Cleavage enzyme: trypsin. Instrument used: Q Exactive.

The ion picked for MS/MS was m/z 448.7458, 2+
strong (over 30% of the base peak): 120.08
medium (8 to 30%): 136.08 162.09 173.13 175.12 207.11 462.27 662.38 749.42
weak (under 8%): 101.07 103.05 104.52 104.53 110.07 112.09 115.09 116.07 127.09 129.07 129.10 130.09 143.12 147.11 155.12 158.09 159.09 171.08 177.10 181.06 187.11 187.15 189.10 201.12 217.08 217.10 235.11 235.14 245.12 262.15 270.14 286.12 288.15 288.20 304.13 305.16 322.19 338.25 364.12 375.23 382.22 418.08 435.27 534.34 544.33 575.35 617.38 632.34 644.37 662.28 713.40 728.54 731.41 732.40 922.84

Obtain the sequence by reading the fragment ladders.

A neutral mass of 895.477 Da follows from the precursor at m/z 448.7458 with charge 2+.

y-ion series, C-terminus onward, starting at 19.018 (water plus a proton):
y1 175.12: +156.10 = R
y2 262.15: +87.03 = S
y3 375.23: +113.08 = L/I
y4 462.27: +87.04 = S
y5 575.35: +113.08 = L/I
y6 662.38: +87.03 = S
y7 749.42: +87.04 = S
Final y -> MH+: 147.06 = F

Matched to FSSISISR, 895.476 Da calc. The ladders do not distinguish L from I.

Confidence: very strong, 99%
Identified fragments: 175.12: y1; 262.15: y2; 375.23: y3; 462.27: y4; 575.35: y5; 662.38: y6; 749.42: y7; 235.11: b2; 158.09: y1-17; 245.12: y2-17; 644.37: y6-18; 731.41: y7-18; 217.10: b2-18; 304.13: b3-18; 207.11: a2; 173.13: internal-SI-28; 201.12: internal-SI; 270.14: internal-SSI-18; 288.15: internal-SSI; 112.09: R-17 immonium; 120.08: F immonium